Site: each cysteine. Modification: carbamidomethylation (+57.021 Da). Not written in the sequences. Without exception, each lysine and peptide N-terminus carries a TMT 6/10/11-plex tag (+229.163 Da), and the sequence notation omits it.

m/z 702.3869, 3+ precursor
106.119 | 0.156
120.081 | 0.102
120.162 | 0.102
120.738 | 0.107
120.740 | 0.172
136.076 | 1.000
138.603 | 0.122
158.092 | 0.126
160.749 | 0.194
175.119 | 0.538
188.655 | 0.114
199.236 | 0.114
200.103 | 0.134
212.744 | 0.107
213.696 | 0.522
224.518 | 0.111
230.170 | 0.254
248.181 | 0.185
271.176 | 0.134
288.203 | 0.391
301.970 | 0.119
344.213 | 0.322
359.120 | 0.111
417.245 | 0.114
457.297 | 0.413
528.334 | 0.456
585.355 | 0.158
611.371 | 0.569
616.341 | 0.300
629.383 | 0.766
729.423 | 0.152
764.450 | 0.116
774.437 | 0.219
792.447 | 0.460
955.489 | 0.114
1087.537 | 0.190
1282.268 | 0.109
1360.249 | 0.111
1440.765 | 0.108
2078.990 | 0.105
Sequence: NLATYLLDNELAQEIR
Reliability: 0.99
Next best: nothing close
Modifications: only the fixed ones | Molecular formula: C90[13C]4H154N23[15N]O30 | Monoisotopic mass: 2104.1367 Da | Intensity explained: 71% | Bonds covered: 11 of 15 | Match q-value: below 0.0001 | From protein: LD23561p (Dmel\CG5854, Q9VCF8) | Residues: 19-34 | Observed mass: 2104.139 Da
Ion assignments: Imm-Y (136.08); b4 (629.38); b4-H2O (611.37); y1 (175.12); b5 (792.45); b3 (528.33); b2 (457.30); y2 (288.20); b1 (344.21); y5 (616.34); whole tag (230.17); b5-H2O (774.44); y9 (1087.54); y6 (729.42); y2-NH3 (271.18); int AQ (200.10); y1-NH3 (158.09); a5 (764.45); y8-NH3 (955.49); y3 (417.25); int DNE (359.12)

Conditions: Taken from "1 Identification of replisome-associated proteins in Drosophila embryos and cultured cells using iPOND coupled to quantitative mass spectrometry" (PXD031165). Sample from Drosophila melanogaster. Conditions of this sample: material: whole embryos; time: 3-5 h after egg laying (post-MZT); extract: iPOND streptavidin pull-down of EdU-labelled nascent chromatin; multiplexed conditions: EdU pulse and thymidine chase replicates. The proteins had been digested by trypsin. The method of fragmentation was HCD.